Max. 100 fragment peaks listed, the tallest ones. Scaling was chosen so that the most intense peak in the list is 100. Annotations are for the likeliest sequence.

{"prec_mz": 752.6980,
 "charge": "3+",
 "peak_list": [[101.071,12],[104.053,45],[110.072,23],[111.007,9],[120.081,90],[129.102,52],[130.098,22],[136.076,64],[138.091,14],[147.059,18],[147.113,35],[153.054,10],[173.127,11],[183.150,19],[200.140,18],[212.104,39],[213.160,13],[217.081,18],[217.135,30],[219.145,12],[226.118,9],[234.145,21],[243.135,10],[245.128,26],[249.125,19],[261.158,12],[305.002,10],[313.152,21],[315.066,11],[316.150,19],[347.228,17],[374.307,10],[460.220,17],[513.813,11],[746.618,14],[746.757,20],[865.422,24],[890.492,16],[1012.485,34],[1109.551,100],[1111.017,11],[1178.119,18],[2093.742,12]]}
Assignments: 147.113 y1 | 234.145 y2 | 347.228 y3 | 865.422 y7 | 1012.485 y8 | 1109.551 y9 | 226.118 b3 | 129.102 y1-H2O | 101.071 a2 | 212.104 int. PN | 213.160 int. IV | 217.081 int. TD | 217.135 int. PF-CO | 245.128 int. PF | 261.158 int. FI | 313.152 int. PNT | 316.150 int. VTD | 460.220 int. PNTF | 104.053 imm(M) | 110.072 imm(H) | 120.081 imm(F) | 136.076 imm(Y)
Proposed peptide: GAPNTFIVTDMPFMSYHLSK
ID confidence: 0.90
Modified residues: none
Monoisotopic mass: 2255.0755 Da
Precursor error: -1.5 ppm
Matched intensity: 71%
Backbone bonds with an ion: 7 of 19
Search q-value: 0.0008

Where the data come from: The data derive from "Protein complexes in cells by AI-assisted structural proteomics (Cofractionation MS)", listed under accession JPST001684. The origin of the sample is Bacillus subtilis subsp. subtilis str. 168. The sample: strain: 168. Proteins were cut into peptides with trypsin. Spectra were acquired on Q Exactive.